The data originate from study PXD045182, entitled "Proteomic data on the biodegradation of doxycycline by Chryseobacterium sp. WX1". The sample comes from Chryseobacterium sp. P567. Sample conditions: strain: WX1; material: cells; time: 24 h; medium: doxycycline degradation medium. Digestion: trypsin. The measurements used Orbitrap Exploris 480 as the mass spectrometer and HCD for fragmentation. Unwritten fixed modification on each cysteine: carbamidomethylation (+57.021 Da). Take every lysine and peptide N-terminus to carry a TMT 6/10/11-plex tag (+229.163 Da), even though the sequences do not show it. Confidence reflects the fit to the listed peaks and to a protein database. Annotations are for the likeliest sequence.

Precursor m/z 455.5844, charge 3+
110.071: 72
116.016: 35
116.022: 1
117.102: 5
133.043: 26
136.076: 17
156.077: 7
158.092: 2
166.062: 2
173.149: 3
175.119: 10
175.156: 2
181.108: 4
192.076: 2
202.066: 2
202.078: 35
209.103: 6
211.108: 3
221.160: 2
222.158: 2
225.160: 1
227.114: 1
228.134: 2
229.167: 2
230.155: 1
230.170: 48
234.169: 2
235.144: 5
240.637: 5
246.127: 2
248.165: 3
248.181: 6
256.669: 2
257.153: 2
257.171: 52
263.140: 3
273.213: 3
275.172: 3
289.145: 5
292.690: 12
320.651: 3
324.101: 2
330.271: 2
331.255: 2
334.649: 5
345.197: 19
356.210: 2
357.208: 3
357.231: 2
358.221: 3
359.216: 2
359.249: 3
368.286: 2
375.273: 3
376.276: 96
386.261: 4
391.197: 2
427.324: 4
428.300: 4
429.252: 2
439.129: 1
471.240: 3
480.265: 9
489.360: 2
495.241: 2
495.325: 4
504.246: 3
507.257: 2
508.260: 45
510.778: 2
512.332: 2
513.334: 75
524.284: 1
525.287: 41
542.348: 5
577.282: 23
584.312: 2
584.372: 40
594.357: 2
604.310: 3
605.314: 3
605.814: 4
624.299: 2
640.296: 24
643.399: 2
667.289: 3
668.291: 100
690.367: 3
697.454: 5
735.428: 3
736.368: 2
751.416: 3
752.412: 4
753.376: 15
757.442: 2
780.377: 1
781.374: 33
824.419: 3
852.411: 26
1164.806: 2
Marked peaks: 376.276 (y1); 513.334 (y2); 257.171 (y2++); 584.372 (y3); 292.690 (y3++); 697.454 (y4); 510.778 (y6++); 345.197 (b1); 508.260 (b2); 668.291 (b3); 781.374 (b4); 852.411 (b5); 495.241 (b6++); 359.249 (y1-NH3); 495.325 (y2-H2O); 480.265 (a2); 640.296 (a3); 753.376 (a4); 824.419 (a5); 181.108 (internal-AH-CO); 209.103 (internal-AH); 324.101 (internal-YC); 110.071 (immonium H); 133.043 (immonium C(cam)); 136.076 (immonium Y); 230.170 (tag ion)
Candidate peptides:
1. DYCIAHK [very strong, 99%]
Formula: C55[13C]8H99N13[15N]2O16S | Matched intensity: 69% | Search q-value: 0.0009 | Source protein: Acetyl-coenzyme A carboxylase carboxyl transferase subunit beta (accD, A0A411DRY6) | Protein positions: 150-156 | Order taken from the database: none